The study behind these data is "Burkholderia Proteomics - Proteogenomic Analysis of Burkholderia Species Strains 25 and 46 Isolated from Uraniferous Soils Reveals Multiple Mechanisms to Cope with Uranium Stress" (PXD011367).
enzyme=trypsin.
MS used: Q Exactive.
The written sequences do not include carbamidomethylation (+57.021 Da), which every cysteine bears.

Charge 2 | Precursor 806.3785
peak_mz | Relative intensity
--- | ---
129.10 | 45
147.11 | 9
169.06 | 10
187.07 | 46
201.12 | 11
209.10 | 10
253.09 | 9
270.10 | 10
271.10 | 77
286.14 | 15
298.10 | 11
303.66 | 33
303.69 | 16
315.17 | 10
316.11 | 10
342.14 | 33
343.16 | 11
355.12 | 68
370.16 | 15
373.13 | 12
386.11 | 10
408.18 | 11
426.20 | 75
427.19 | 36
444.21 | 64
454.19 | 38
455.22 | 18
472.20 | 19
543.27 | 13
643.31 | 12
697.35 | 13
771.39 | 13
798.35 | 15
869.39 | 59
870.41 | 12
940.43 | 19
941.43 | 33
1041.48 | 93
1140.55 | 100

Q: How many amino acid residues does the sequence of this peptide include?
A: Length: 16 residues.

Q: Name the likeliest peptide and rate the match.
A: EGEGVVTAGDIELAHD (99%)

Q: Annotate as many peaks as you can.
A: [(271.10, "y2 +HD"), (342.14, "y3 +A"), (455.22, "y4 +L"), (697.35, "y6 +IE"), (869.39, "y8 +GD"), (940.43, "y9 +A"), (1041.48, "y10 +T"), (1140.55, "y11 +V"), (187.07, "b2 +EG"), (316.11, "b3 +E"), (373.13, "b4 +G"), (472.20, "b5 +V"), (253.09, "y2-H2O"), (426.20, "y8-H2O(2+)"), (169.06, "b2-H2O"), (298.10, "b3-H2O"), (355.12, "b4-H2O"), (454.19, "b5-H2O"), (201.12, "internal VT"), (209.10, "internal AH"), (286.14, "internal EGV"), (343.16, "internal GEGV")]

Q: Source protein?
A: DNA-directed RNA polymerase subunit alpha (rpoA, A0A081V0W0, Burkholderia cepacia), residues 102 to 117.

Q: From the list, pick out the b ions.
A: b2, b3, b4 and b5.

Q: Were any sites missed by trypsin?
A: The peptide contains none.

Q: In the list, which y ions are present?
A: y2, y3, y4, y6, y8, y9, y10 and y11.